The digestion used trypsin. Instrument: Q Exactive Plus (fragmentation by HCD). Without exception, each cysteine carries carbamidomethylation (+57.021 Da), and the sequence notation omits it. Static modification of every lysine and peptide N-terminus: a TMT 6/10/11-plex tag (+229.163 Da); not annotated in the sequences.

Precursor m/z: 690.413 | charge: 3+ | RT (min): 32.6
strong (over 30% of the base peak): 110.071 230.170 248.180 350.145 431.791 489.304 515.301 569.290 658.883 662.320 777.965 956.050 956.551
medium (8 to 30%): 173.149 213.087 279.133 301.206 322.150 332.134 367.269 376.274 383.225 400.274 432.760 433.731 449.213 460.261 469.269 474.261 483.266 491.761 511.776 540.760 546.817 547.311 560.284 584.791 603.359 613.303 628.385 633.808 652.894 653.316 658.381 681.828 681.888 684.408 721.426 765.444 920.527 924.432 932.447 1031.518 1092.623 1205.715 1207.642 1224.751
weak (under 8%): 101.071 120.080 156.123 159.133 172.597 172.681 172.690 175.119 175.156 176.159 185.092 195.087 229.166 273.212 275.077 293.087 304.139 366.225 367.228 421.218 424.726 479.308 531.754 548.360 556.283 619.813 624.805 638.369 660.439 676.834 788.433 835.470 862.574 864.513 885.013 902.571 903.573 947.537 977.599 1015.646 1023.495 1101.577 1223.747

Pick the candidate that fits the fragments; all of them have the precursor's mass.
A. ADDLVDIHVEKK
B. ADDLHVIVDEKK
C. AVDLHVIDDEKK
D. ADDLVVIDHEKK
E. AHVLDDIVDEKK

Option: C; peptide: AVDLHVIDDEKK. Match counts for b and y ions: 7 for A, 11 for B, 24 for C, 7 for D and 14 for E.

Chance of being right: 99%
Identified fragments:
| m/z | ion |
|---|---|
| 230.170 | cleaved tag |
| 431.791 | y3²⁺ |
| 489.304 | b7²⁺ |
| 515.301 | b3 |
| 110.071 | imm H |
| 777.965 | y9²⁺ |
| 383.225 | b5²⁺ |
| 376.274 | y1 |
| 628.385 | b4 |
| 1092.623 | b8 |
| 721.426 | y8²⁺ |
| 301.206 | b1 |
| 765.444 | b5 |
| 652.894 | y7²⁺ |
| 603.359 | y6²⁺ |
| 546.817 | b8²⁺ |
| 367.269 | y2²⁺ |
| 684.408 | prec-H2O³⁺ |
| 1207.642 | b9 |
| 400.274 | b2 |
| 1205.715 | y6 |
| 432.760 | b6²⁺ |
| 885.013 | y11²⁺ |
| 864.513 | b6 |
| 977.599 | b7 |
| 835.470 | y10²⁺ |
| 273.212 | a1 |
| 862.574 | y3 |